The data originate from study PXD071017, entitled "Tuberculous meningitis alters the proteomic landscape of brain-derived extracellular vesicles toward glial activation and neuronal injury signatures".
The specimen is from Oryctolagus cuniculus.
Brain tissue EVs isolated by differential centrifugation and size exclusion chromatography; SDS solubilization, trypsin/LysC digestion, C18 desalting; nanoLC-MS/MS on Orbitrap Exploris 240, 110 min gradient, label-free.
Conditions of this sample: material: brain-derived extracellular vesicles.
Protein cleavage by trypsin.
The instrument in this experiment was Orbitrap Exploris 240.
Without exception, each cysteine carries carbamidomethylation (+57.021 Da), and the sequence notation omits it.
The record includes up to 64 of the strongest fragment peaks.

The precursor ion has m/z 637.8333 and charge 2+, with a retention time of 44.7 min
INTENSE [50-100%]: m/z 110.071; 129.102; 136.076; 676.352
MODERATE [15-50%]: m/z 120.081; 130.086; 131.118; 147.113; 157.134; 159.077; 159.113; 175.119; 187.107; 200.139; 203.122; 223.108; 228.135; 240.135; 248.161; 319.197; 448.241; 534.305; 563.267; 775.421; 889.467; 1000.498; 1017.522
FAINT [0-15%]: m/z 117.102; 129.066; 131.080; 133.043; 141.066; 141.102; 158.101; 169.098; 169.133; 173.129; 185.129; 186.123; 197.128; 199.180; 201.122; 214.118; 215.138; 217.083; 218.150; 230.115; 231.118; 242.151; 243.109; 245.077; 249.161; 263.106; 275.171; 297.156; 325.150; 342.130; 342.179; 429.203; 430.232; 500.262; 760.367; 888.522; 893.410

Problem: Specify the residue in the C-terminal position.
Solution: K, that is, lysine.

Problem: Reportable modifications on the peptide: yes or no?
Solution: No modification to report.

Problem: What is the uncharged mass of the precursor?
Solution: Applying (m/z − 1.00728) × 2 yields 1273.652 Da.

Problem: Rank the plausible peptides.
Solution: ASVQNVLDEATK (confident, 99%)

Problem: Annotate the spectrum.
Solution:
129.102,y1-H2O
676.352,y6
889.467,y8
147.113,y1
563.267,y5
130.086,y1-NH3
240.135,b3-H2O
1000.498,y9-NH3
775.421,y7
448.241,y4
248.161,y2
159.077,b2
1017.522,y9
319.197,y3
500.262,y9-H2O(2+)
131.080,a2
342.179,internal VQN
141.066,b2-H2O
430.232,y4-H2O

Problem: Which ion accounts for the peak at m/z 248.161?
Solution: m/z 248.161 is labelled y2, which refers to the last 2 residues (TK), charge 1+.

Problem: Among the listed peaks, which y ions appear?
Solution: y1, y2, y3, y4, y5, y6, y7, y8 and y9.

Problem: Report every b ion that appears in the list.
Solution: b2.

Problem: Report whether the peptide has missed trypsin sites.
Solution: No missed cleavages.